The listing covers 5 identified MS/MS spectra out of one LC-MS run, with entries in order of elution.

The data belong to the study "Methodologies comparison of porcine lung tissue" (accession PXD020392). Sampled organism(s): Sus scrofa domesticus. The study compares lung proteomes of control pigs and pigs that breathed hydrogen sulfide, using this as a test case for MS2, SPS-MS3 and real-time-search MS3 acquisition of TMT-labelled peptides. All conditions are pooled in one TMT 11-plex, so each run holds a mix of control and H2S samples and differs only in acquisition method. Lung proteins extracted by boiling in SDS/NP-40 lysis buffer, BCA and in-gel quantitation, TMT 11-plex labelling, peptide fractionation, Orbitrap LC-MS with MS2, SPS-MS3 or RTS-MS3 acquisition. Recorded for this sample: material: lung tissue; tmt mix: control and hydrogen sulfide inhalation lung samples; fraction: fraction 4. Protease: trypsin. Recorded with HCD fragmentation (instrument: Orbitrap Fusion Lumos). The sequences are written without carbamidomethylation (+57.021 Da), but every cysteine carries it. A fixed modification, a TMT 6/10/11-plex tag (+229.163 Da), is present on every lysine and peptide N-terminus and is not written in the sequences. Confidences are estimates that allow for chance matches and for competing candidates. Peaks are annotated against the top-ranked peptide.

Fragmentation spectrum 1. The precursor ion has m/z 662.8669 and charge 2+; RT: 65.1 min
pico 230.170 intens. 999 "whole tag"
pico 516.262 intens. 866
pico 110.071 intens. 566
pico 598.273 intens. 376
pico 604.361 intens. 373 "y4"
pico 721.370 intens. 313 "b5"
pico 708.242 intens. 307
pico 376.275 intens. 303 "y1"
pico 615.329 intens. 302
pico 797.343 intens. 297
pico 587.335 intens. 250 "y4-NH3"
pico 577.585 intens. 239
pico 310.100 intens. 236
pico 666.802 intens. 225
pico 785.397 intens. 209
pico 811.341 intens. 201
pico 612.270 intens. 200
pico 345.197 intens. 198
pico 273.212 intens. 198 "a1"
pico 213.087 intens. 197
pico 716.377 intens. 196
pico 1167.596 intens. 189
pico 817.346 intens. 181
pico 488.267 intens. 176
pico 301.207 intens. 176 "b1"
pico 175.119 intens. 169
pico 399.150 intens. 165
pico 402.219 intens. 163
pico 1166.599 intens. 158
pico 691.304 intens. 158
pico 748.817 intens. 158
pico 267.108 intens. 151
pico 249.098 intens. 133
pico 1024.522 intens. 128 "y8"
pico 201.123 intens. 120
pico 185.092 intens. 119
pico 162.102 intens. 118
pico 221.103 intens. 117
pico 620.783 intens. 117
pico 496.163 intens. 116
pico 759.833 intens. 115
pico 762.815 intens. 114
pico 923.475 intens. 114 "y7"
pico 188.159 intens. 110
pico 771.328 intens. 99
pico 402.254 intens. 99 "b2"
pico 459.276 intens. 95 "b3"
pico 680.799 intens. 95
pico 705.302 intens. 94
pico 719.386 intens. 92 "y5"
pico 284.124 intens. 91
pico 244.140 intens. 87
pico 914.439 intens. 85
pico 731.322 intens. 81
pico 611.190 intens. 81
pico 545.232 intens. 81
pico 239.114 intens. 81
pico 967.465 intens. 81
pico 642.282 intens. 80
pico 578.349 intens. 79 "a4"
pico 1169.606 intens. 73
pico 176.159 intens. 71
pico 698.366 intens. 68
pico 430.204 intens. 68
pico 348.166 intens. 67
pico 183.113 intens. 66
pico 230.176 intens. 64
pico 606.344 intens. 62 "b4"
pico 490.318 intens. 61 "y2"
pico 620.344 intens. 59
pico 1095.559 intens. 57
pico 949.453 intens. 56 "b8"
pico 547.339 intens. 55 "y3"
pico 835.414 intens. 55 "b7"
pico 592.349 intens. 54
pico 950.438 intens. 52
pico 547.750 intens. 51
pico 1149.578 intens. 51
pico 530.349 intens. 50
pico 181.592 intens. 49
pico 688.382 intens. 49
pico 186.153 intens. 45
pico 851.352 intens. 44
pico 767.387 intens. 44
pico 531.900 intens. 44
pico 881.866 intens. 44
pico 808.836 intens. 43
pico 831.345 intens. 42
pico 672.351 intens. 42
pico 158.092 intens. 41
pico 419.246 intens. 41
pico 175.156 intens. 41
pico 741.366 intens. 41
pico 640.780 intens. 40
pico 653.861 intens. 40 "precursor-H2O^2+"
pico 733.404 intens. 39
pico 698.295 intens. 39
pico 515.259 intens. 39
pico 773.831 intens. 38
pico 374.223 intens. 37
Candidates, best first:
1. ATGFDGGNK (99%)
PTMs: only the fixed ones | Error: +0.3 ppm | Precursor neutral mass: 1323.719 Da

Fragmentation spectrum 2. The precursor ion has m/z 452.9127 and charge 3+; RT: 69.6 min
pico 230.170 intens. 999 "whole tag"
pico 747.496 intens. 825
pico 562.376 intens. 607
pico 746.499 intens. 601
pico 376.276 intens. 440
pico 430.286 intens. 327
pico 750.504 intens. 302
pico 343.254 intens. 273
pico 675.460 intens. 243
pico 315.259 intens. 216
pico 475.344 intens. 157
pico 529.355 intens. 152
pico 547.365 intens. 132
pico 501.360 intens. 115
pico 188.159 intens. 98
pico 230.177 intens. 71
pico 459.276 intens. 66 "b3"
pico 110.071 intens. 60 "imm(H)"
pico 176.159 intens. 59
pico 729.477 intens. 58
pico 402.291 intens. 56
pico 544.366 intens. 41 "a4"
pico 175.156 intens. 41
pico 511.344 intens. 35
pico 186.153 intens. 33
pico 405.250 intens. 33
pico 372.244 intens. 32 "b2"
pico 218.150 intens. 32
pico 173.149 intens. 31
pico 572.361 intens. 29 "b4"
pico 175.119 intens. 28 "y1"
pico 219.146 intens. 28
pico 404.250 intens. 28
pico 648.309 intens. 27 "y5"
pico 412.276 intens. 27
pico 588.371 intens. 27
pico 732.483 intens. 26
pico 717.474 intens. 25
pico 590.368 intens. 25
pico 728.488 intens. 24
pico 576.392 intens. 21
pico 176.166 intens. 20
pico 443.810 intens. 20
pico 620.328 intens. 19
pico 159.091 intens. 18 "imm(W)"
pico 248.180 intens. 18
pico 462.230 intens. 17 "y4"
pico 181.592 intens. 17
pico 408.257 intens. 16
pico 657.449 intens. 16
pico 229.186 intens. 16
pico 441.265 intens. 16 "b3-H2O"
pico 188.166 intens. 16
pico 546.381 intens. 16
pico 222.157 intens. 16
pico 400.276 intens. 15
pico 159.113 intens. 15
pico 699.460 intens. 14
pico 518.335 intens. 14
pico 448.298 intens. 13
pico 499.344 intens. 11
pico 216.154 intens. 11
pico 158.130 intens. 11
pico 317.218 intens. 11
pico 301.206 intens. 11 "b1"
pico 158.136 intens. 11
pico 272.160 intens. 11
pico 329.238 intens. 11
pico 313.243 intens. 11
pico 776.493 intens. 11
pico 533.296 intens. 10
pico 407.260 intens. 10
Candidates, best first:
1. AASLHWTGER (90%)
PTMs: only the fixed ones | Error: +1.0 ppm | Precursor neutral mass: 1355.716 Da

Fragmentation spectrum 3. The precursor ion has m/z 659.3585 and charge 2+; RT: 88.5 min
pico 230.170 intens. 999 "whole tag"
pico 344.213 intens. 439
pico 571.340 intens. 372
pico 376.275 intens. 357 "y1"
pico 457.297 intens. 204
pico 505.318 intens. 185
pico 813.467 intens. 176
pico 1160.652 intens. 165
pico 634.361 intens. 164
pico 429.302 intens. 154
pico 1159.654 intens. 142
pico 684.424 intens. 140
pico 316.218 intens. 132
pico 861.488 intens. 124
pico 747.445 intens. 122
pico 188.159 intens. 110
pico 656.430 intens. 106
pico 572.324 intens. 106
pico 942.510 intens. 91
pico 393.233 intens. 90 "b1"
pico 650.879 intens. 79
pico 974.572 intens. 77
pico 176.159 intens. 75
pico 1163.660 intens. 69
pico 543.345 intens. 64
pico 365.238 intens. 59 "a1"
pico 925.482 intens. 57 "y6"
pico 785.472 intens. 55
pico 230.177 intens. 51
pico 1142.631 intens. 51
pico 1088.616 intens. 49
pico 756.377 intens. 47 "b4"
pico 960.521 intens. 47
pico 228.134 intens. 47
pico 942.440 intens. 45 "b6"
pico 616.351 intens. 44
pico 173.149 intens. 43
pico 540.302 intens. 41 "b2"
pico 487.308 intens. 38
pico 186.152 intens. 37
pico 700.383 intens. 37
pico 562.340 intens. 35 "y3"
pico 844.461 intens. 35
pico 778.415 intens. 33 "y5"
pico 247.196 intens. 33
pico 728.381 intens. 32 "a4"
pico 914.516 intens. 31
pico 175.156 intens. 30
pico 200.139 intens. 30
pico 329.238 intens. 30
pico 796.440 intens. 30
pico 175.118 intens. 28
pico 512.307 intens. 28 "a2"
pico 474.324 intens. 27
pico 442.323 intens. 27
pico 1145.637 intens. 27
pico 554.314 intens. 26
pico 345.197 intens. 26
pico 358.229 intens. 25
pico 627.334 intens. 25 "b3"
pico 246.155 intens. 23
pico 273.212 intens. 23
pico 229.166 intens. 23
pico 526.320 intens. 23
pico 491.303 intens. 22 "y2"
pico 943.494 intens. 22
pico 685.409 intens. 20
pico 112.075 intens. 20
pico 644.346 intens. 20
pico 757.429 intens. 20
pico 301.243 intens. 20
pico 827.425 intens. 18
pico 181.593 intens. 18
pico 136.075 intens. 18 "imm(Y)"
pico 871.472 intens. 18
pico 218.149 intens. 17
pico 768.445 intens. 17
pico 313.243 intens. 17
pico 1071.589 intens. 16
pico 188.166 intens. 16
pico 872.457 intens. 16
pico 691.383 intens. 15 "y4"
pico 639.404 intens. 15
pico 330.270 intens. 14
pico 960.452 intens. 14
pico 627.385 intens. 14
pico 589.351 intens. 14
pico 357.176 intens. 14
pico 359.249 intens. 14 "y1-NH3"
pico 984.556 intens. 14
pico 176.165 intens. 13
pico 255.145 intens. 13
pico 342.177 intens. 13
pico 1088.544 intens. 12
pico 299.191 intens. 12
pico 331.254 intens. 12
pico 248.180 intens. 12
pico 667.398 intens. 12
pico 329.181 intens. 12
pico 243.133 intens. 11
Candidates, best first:
1. YFSEADK (90%)
PTMs: only the fixed ones | Error: +0.5 ppm | Precursor neutral mass: 1316.702 Da
Apparently also in the isolation window: NLNLEEK, 2+, precursor 659.39. Ions: b2 = 457.297, y2 = 505.318, b3 = 571.340, y3 = 634.361, b4 = 684.424, y4 = 747.445, b5 = 813.467, y5 = 861.488, b6 = 942.510, y6 = 974.572

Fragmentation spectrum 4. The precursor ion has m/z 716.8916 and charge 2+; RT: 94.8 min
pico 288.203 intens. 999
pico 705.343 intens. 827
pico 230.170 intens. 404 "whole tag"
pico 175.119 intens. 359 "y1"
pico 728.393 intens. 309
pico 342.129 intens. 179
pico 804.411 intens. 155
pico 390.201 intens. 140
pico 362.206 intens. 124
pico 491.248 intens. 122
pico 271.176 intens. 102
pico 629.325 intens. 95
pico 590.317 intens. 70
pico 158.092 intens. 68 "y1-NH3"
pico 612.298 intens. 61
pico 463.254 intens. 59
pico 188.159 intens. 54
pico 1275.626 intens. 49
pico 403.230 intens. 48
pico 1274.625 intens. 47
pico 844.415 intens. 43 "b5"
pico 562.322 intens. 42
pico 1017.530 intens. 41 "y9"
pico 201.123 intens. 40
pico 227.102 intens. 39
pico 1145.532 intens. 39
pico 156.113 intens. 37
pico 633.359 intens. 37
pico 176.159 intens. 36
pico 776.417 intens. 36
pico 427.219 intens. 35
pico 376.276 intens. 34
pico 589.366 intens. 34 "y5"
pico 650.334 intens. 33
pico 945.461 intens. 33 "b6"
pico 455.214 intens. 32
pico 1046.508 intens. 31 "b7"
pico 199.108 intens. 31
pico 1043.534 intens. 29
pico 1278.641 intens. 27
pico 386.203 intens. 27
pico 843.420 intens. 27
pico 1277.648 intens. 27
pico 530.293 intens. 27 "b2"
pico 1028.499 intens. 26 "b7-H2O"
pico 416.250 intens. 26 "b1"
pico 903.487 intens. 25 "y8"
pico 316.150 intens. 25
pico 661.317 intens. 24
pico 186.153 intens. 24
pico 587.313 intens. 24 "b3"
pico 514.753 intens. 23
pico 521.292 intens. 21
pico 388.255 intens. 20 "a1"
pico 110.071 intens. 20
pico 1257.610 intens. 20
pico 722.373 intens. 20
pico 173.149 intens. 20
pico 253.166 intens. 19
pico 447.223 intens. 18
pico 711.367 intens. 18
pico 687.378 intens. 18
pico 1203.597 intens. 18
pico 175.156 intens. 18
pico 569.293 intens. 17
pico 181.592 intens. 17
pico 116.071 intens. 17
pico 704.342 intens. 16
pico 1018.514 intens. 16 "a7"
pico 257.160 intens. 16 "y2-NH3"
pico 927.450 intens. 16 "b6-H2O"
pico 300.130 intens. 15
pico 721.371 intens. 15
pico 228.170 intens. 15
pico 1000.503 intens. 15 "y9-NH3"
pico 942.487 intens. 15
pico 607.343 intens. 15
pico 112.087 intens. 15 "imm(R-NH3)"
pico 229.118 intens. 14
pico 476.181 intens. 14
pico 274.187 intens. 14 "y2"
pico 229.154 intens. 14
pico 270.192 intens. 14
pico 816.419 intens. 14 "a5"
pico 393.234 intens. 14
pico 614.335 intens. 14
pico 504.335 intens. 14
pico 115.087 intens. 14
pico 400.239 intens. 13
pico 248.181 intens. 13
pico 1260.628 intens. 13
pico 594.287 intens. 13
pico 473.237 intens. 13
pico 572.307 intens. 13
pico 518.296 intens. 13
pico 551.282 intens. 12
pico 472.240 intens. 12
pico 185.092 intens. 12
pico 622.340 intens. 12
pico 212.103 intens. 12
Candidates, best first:
1. WNGQETTLVR (90%)
PTMs: only the fixed ones | Error: +0.9 ppm | Precursor neutral mass: 1431.769 Da
Apparently also in the isolation window: CTVDVPEDLR, 2+, precursor 716.87. Ions: y2 = 288.203, y3 = 403.230, b2 = 491.248, b3 = 590.317, y5 = 629.325, b4 = 705.343, y6 = 728.393, b5 = 804.411, y7 = 843.420, y8 = 942.487, y9 = 1043.534, b8 = 1145.532

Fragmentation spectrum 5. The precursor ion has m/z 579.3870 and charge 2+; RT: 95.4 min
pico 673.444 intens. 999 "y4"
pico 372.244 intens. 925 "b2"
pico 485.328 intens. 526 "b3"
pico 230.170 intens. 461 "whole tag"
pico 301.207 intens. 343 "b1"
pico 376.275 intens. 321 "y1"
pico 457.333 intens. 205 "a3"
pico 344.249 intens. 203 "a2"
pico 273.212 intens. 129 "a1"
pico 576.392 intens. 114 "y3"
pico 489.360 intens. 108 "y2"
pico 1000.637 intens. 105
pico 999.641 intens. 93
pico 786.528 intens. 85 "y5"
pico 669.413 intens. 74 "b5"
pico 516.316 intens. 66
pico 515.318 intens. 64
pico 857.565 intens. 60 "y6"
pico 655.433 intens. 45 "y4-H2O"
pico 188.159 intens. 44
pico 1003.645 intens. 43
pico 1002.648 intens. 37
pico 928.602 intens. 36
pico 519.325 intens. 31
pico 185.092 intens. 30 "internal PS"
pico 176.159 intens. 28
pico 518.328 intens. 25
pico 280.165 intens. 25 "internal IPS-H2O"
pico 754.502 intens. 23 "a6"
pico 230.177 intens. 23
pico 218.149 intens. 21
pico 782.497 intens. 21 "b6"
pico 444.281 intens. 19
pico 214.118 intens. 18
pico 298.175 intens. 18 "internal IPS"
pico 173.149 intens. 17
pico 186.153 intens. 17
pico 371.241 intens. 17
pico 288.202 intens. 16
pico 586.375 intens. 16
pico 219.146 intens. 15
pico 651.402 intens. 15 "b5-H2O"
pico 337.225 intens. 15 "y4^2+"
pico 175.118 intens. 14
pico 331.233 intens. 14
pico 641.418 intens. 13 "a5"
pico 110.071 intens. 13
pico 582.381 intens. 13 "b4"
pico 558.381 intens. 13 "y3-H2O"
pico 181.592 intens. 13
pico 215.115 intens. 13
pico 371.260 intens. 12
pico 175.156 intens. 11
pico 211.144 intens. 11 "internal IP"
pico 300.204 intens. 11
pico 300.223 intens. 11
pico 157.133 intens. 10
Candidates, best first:
1. AAIPSIK (99%)
PTMs: only the fixed ones | Error: +0.8 ppm | Precursor neutral mass: 1156.759 Da